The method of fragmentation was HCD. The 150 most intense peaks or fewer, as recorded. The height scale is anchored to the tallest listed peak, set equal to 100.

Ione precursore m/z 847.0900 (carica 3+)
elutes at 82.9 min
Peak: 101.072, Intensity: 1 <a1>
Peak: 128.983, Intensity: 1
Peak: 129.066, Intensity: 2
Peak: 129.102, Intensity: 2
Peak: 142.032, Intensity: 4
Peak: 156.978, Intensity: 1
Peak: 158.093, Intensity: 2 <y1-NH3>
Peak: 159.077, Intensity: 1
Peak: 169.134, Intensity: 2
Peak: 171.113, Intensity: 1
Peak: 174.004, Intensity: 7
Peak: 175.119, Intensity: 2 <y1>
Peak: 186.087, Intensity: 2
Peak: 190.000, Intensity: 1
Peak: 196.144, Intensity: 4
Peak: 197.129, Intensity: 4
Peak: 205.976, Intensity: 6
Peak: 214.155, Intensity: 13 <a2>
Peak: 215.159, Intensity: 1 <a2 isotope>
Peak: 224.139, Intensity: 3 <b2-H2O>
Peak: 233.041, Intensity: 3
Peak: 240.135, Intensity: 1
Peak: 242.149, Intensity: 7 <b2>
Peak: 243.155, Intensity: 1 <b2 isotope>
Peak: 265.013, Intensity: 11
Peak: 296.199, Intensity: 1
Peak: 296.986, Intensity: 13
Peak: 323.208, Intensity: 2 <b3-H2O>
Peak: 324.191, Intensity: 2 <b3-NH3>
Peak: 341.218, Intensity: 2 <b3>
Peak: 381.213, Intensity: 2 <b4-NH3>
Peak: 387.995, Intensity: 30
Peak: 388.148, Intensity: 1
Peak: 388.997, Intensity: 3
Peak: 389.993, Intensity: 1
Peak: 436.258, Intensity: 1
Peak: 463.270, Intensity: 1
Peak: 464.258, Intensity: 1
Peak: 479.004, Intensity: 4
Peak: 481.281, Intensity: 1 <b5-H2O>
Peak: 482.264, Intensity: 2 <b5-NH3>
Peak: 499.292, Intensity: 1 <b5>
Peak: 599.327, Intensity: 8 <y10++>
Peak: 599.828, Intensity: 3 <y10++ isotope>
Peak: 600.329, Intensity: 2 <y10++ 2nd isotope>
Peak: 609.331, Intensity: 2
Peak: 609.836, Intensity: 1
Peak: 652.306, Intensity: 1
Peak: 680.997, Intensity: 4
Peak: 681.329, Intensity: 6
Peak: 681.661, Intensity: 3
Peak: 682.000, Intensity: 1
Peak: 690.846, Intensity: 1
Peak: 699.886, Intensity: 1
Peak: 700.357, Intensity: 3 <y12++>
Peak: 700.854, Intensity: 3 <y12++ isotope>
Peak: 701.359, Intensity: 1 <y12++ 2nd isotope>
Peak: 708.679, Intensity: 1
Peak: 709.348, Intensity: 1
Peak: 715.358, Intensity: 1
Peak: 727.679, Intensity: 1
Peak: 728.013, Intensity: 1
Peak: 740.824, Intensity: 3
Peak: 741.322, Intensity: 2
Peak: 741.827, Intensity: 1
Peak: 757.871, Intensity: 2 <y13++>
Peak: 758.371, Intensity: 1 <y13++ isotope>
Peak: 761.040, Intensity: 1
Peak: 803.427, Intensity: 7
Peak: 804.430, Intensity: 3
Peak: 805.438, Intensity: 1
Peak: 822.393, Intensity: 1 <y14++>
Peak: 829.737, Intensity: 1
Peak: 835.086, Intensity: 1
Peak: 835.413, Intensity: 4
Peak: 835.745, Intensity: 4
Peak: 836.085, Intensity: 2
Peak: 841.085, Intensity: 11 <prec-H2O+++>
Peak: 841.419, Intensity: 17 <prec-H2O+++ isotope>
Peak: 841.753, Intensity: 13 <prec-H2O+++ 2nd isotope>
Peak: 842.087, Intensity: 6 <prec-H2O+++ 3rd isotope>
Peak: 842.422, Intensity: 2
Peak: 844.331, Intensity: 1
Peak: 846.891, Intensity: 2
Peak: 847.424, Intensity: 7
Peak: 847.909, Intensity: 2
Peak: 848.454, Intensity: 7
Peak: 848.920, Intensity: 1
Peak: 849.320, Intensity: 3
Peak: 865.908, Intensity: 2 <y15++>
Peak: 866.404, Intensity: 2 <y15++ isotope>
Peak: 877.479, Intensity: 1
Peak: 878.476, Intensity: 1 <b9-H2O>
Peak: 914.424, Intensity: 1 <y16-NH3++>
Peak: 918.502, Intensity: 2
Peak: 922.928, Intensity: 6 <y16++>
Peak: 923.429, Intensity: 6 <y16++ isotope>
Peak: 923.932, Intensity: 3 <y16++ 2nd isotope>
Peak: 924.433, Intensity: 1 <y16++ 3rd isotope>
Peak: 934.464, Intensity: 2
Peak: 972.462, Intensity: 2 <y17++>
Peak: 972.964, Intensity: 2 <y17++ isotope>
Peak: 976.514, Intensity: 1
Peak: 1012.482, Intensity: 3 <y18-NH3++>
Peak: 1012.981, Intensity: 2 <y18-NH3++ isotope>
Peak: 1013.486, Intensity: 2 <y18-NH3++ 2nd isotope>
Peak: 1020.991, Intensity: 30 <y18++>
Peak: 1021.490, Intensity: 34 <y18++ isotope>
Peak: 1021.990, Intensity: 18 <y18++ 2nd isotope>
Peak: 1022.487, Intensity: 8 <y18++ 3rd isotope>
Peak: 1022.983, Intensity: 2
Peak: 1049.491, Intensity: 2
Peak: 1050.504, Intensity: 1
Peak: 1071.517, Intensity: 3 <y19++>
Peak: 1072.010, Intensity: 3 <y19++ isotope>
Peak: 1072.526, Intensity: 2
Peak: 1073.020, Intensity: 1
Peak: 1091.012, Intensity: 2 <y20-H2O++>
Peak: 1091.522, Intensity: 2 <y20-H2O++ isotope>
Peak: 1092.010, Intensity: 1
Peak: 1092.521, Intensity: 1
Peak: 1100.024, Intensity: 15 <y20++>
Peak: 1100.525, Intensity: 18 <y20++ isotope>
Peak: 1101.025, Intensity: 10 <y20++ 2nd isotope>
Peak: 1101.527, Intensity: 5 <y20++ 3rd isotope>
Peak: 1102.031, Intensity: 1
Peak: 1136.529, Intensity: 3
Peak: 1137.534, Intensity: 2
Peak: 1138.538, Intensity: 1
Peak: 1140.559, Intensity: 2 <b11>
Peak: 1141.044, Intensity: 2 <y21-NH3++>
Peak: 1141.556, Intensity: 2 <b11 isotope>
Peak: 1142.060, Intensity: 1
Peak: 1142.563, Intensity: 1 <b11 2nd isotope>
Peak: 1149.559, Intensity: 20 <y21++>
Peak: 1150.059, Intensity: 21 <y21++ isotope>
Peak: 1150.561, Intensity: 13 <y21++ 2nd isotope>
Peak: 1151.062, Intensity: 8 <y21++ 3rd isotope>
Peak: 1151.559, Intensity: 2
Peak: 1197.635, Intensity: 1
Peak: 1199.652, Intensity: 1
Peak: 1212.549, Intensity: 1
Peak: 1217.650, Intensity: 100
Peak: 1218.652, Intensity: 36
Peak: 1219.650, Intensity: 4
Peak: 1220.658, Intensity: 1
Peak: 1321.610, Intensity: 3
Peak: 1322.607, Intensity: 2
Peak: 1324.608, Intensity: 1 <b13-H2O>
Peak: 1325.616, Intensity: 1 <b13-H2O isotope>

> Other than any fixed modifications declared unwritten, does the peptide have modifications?
None.

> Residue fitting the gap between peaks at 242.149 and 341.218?
The two peaks differ by 99.069; this matches valine (V), residue mass 99.068.

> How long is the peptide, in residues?
Number of residues: 23.

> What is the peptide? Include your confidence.
#1 QIVGTPVNSEDSDTRQTSHLQAR (confidence 0.99)

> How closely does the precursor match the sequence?
With a calculated m/z of 847.0880, the error comes to +2.3 ppm.

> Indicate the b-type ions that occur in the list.
b2, b3, b5 and b11.